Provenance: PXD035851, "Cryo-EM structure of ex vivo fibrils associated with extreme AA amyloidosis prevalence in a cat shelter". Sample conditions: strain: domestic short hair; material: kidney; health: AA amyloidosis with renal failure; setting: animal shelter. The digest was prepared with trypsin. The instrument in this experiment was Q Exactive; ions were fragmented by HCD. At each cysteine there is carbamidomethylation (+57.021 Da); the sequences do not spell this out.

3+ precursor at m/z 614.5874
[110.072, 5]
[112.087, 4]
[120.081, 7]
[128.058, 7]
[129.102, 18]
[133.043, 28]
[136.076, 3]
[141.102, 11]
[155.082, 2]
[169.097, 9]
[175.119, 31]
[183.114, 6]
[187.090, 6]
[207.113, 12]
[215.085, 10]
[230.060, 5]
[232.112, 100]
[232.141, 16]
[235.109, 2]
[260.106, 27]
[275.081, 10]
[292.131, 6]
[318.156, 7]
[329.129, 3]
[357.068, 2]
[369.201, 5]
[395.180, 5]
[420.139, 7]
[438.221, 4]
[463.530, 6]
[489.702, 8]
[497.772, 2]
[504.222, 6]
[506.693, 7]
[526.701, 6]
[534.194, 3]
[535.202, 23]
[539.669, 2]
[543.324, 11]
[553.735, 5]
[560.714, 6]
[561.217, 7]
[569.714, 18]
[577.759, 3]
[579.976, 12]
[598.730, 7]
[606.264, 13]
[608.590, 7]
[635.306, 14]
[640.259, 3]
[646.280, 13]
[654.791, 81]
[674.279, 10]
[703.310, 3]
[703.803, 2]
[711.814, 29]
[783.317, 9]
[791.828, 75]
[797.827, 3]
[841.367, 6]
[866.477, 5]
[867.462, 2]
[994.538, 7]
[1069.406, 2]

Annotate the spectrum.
{"y1": 175.119, "y5": 635.306, "y5(2+)": 318.156, "y9(2+)": 504.222, "y10(2+)": 577.759, "y11(2+)": 606.264, "y12(2+)": 654.791, "y13(2+)": 711.814, "y14(2+)": 791.828, "y15(2+)": 841.367, "b2": 260.106, "b3": 420.139, "y12-NH3(2+)": 646.280, "y13-NH3(2+)": 703.310, "y14-NH3(2+)": 783.317, "a1": 133.043, "a2": 232.112, "parent-H2O(3+)": 608.590, "PG internal": 155.082, "CN internal": 275.081, "Imm-R-NH3": 112.087, "Imm-F": 120.081}

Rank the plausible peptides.
CVCNPGFAGEDCGSRR - 99%

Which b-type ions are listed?
b2 and b3.